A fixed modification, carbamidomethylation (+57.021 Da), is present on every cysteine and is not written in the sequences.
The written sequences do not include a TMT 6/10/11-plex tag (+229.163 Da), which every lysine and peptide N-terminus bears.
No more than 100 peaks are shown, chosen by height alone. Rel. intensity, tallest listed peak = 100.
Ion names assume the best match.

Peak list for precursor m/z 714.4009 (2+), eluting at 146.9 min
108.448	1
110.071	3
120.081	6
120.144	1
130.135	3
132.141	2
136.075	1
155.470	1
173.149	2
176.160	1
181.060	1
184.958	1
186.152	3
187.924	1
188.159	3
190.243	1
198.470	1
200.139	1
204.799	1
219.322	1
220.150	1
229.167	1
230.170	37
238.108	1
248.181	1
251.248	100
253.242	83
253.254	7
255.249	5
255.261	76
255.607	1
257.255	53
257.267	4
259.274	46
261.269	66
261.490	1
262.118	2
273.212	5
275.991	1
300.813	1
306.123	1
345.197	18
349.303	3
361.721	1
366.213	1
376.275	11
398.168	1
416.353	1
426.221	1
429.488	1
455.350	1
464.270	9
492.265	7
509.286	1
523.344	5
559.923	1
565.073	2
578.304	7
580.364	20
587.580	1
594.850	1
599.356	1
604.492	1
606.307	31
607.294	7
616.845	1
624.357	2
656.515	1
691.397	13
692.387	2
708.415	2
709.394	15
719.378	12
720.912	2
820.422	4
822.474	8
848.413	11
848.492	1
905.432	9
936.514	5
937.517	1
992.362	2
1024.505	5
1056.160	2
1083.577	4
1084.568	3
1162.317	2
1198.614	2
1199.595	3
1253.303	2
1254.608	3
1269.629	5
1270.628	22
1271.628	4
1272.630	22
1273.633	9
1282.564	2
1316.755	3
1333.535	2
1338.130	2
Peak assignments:
- 376.275: y1
- 523.344: y2
- 580.364: y3
- 345.197: b1
- 492.265: b2
- 606.307: b3
- 691.397: y4-H2O
- 692.387: y4-NH3
- 464.270: a2
- 120.081: F immonium
- 230.170: tag ion
- 130.135: reporter
Likeliest peptide: DFNIEGFK
Probability: 98%
Modifications: only the fixed ones | Chemical formula: C61[13C]8H104N12[15N]2O18 | Calculated monoisotopic mass: 1426.7862 Da | Error: +0.7 ppm | Backbone bonds with an ion: 6 of 7 | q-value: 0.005 | Order not fixed by the main ion series: I4-E5

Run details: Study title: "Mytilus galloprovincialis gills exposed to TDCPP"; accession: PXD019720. The biological source of the sample is Mytilus galloprovincialis. Sample details: run type: fraction series; material: gills; mixed conditions: control, solvent control (acetone) and TDCPP 10 µg/L at 7 and 28 days; extract: high pH reversed-phase peptide fraction; fraction: fraction 5. The enzyme used for digestion was trypsin. Instrument = LTQ Orbitrap Elite.